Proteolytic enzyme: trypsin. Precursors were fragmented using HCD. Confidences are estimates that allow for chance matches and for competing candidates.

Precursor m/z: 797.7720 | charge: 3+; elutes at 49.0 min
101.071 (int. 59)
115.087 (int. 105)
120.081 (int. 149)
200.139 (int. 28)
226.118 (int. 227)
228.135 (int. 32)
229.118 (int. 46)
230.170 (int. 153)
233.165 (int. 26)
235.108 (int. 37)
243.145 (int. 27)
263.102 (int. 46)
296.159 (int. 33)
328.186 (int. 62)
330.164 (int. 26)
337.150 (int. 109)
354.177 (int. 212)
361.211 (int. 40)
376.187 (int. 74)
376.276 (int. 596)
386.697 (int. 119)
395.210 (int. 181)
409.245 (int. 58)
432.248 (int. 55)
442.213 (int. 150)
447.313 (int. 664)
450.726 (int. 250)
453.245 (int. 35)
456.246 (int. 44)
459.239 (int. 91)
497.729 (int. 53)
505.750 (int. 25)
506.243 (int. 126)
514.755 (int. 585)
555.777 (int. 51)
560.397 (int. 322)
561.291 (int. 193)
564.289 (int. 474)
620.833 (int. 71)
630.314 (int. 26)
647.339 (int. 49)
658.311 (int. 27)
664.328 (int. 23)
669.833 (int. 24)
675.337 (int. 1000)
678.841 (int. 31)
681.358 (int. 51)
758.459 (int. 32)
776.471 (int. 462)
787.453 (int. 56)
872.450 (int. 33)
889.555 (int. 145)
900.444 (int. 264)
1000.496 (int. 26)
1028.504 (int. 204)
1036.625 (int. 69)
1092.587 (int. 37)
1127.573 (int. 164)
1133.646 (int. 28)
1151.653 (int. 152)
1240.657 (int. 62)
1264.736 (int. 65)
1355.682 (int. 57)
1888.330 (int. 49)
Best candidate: [TMT6plex]-MAENPQQVIDFLTDLAK[TMT6plex], 90%
Mass error: +0.9 ppm
Matched intensity: 68%
Observed mass: 2390.294 Da
Peak assignments: 376.276 y1; 447.313 y2; 560.397 y3; 776.471 y5; 889.555 y6; 1036.625 y7; 1151.653 y8; 1264.736 y9; 361.211 b1; 432.248 b2; 561.291 b3; 675.337 b4; 900.444 b6; 1028.504 b7; 1127.573 b8; 1240.657 b9; 1355.682 b10; 758.459 y5-H2O; 1133.646 y8-H2O; 658.311 b4-NH3; 647.339 a4; 872.450 a6; 200.139 int(QV-CO); 226.118 int(PQ); 228.135 int(QV); 229.118 int(ID); 235.108 int(DF-CO); 263.102 int(DF); 328.186 int(VID); 330.164 int(LTD); 354.177 int(PQQ); 376.187 int(IDF); 453.245 int(PQQV); 456.246 int(QVID); 681.358 int(PQQVID); 101.071 Imm-Q; 120.081 Imm-F; 230.170 intact tag